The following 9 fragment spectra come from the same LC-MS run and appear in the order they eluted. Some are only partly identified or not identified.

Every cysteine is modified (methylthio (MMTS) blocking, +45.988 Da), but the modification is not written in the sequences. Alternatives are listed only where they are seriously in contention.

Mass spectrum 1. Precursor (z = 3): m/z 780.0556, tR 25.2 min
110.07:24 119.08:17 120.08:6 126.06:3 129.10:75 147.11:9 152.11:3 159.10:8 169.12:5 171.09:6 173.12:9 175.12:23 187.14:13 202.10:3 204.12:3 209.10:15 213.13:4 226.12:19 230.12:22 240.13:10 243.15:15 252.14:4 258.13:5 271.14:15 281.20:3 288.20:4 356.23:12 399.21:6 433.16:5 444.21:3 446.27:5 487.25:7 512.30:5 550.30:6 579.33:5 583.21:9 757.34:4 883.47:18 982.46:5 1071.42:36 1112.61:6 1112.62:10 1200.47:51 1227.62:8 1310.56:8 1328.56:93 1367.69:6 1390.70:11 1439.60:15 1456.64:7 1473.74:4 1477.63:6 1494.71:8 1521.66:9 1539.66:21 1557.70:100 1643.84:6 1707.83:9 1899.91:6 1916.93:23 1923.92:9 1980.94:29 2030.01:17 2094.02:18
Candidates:
1. NKIGTDGLM[+15.9949]YDTKEEILSHR isolated at M+2 (confidence 99%)
Explained intensity: 29%
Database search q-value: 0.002
Peaks accounted for:
ion	m/z
immonium H	110.07
y1	175.12
b2-NH3	226.12
b2	243.15
b3	356.23
y3	399.21
y4	512.30
y7	883.47
y17-NH3++	982.46
y9	1112.61
y10	1227.62
y11	1390.70
y12-CH4SO	1473.74
y14-CH4SO	1643.84
y14	1707.83
y17-CH4SO	1916.93
y16	1923.92
y17	1980.94
y18-CH4SO	2030.01
y18	2094.02

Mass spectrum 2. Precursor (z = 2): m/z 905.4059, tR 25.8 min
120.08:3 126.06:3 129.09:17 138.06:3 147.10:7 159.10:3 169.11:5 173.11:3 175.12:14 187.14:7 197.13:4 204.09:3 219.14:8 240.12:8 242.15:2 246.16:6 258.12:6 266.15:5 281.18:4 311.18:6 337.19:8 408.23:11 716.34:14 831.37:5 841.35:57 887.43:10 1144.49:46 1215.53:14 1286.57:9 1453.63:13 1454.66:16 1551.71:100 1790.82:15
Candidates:
1. EQPPAAAPSEN[+0.9840]GFSSYR isolated at M+1 (confidence 85%)
2. anything else (confidence 15%)
Explained intensity: 57%
Peaks accounted for:
ion	m/z
immonium F	120.08
y1	175.12
internal PPA	266.15
internal PPAA	337.19
y6	716.34
y7	831.37
y10	1144.49
y11	1215.53
y12	1286.57
b15-H2O	1453.63
y14	1454.66
y15	1551.71

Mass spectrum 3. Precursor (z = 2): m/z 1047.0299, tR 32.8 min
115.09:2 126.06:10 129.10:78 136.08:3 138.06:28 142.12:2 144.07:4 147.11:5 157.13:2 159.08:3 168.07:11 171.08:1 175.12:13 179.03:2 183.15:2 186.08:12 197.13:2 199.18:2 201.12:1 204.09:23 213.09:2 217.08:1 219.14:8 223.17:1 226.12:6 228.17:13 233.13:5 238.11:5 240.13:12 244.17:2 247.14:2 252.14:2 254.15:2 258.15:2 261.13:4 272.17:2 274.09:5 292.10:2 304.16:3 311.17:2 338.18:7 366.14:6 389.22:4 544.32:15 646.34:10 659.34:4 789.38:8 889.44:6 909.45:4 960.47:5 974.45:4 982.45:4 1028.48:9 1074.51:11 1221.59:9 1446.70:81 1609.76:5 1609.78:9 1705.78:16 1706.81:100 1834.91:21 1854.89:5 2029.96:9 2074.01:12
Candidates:
1. GTVKPYPQFNATEDANALR isolated at M+1 (confidence 99%)
Explained intensity: 47%
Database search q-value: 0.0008
Peaks accounted for:
ion	m/z
immonium Y	136.08
b2	159.08
internal TV	201.12
internal PQ	226.12
internal VK	228.17
b3-H2O	240.13
b3	258.15
internal KPY	389.22
y5	544.32
y6	659.34
y8	889.44
y16-NH3++	909.45
y9	960.47
y10	1074.51
y11	1221.59
y13	1446.70
y14	1609.76
y15	1706.81
y16	1834.91

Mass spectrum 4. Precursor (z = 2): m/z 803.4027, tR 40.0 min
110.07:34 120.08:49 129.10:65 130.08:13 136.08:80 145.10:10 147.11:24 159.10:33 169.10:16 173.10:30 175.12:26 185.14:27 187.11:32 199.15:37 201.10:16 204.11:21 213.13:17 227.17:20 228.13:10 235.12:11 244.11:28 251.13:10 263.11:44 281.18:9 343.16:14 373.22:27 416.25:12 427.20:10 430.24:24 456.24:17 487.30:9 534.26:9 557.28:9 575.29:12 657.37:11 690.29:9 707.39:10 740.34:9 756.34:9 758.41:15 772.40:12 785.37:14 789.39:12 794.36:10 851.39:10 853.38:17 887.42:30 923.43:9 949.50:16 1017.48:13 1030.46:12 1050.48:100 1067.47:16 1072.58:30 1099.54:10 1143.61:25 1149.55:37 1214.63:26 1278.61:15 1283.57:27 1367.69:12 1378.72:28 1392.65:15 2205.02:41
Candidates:
1. VLNEVYDDLNPGTR isolated at M+1 (confidence 98%)
Explained intensity: 27%
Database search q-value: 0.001
Peaks accounted for:
ion	m/z
immonium Y	136.08
y1	175.12
internal NEV	343.16
y4	430.24
y10++	575.29
y6	657.37
y7	772.40
y8	887.42
y9	1050.48
y10	1149.55
y11	1278.61
y12	1392.65

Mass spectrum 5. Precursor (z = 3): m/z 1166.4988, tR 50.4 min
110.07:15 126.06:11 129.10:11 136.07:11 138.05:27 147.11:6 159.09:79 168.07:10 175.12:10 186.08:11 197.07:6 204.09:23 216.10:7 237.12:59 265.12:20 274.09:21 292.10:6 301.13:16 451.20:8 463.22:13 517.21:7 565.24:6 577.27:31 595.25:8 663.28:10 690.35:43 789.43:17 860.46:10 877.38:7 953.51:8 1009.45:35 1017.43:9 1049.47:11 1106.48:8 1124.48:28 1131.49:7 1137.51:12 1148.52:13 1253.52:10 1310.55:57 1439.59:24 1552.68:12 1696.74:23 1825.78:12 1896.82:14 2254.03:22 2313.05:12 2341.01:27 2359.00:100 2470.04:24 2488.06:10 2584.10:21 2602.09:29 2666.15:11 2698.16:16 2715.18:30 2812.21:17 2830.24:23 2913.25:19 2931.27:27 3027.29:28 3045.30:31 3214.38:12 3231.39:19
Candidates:
1. TYWN[+0.9840]TDLNEPNNHAEGSLEGEDCAVLNSNSR isolated at M+1 (confidence 55%)
2. TYWNTDLN[+0.9840]EPNNHAEGSLEGEDCAVLNSNSR isolated at M+1 (confidence 35%)
Peaks accounted for for the first candidate:
ion	m/z
immonium H	110.07
immonium Y	136.07
immonium W	159.09
y1	175.12
a2	237.12
b2	265.12
b3	451.20
y4	463.22
y5	577.27
internal PNNHAE	663.28
y6	690.35
y7	789.43
y8	860.46
b7-H2O	877.38
y9	1009.45
y19++	1017.43
y10-H2O	1106.48
y10	1124.48
y21++	1131.49
y11	1253.52
y12	1310.55
y13	1439.59
y14	1552.68
y16	1696.74
y17	1825.78
y18	1896.82
y22-H2O	2341.01
y22	2359.00
b22-H2O	2470.04
b22	2488.06
y24-H2O	2584.10
y24	2602.09
y25-NH3	2698.16
y25	2715.18
y26-H2O	2812.21
y26	2830.24
y27-H2O	2913.25
y27	2931.27
y29-H2O	3214.38

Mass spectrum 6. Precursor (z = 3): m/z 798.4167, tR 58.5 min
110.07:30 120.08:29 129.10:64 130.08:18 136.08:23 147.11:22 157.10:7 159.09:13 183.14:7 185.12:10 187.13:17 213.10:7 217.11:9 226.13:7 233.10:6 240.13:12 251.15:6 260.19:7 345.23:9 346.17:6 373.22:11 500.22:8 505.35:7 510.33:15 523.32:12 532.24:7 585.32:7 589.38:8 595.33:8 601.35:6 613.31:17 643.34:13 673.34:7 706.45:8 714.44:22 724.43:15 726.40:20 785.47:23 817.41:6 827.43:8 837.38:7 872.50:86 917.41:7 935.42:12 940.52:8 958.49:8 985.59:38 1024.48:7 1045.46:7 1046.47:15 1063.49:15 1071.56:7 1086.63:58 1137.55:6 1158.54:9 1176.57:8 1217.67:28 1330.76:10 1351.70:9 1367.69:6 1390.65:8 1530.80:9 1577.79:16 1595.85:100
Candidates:
1. QKTTMTN[+0.9840]EQLMTISAGFHLLK (confidence 70%)
2. Q[+0.9840]KTTMTNEQLMTISAGFHLLK (confidence 20%)
Peaks accounted for for the first candidate:
ion	m/z
immonium H	110.07
b2-H2O++	120.08
internal TM	233.10
internal HL	251.15
b6++	346.17
y4	510.33
b9++	532.24
b6-H2O	673.34
y6	714.44
y7	785.47
y8	872.50
b8-H2O	917.41
b8	935.42
y9	985.59
b9-H2O	1045.46
b9	1063.49
y10	1086.63
b10-H2O	1158.54
b10	1176.57
y11	1217.67
y12	1330.76
b12-H2O	1390.65

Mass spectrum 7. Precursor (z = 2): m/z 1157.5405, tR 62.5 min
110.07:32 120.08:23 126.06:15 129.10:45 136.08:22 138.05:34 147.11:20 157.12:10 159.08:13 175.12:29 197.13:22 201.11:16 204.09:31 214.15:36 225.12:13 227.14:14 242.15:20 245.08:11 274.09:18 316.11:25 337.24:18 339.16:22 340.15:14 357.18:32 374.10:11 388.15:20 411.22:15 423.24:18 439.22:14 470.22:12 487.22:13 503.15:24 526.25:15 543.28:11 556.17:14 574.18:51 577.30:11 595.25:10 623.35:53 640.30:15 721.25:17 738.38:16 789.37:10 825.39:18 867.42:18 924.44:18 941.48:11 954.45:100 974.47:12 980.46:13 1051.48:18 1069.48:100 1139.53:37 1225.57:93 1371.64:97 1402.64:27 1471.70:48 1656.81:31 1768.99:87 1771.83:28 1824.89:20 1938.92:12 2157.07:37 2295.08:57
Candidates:
1. QIDVSN[+0.9840]GQVFGVN[+0.9840]SEDSIFTR (confidence 95%)
Explained intensity: 46%
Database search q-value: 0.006
Peaks accounted for:
ion	m/z
immonium F	120.08
y1	175.12
a2	214.15
b2-NH3	225.12
b2	242.15
internal ED	245.08
b3-H2O	339.16
b3-NH3	340.15
b3	357.18
internal SN[+0.9840]GQ	388.15
y3	423.24
b4-NH3	439.22
b5-NH3	526.25
b5	543.28
y5	623.35
b6-H2O	640.30
y6	738.38
y7	867.42
b9-H2O	924.44
y8	954.45
y9-H2O	1051.48
y9	1069.48
y11	1225.57
y13	1471.70
y15	1656.81
y16	1771.83

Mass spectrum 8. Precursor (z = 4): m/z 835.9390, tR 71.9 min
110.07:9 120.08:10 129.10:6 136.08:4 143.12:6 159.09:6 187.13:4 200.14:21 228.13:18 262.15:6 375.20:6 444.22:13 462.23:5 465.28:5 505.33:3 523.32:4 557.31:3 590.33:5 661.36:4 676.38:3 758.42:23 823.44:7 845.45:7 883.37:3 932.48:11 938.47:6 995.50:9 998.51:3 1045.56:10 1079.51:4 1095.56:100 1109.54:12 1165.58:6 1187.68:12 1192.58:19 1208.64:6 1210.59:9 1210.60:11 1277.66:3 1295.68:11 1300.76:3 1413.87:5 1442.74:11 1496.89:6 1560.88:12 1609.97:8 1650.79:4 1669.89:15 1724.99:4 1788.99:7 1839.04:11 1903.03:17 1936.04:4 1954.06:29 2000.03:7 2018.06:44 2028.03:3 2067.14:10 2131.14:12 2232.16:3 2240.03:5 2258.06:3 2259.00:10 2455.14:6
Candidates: not identified

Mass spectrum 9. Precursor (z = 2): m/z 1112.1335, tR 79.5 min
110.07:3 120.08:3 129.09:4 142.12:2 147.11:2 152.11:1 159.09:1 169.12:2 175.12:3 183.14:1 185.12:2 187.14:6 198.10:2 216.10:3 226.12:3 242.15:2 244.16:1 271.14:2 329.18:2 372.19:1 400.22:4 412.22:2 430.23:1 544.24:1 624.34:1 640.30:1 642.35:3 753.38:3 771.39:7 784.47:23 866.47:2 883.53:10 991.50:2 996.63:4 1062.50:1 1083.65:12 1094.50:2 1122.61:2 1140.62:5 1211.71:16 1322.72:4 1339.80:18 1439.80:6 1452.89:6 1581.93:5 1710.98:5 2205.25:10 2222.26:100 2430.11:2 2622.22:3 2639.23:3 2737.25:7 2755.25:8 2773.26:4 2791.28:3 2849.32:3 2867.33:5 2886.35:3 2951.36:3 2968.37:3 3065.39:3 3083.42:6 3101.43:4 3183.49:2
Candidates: no reliable match

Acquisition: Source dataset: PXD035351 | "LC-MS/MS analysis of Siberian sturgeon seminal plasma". The sample comes from Acipenser baerii. Sample conditions: material: seminal plasma; treatment: LH-RH injection. The protease used was trypsin. The mass spectrometer used for acquisition was Orbitrap Exploris 480.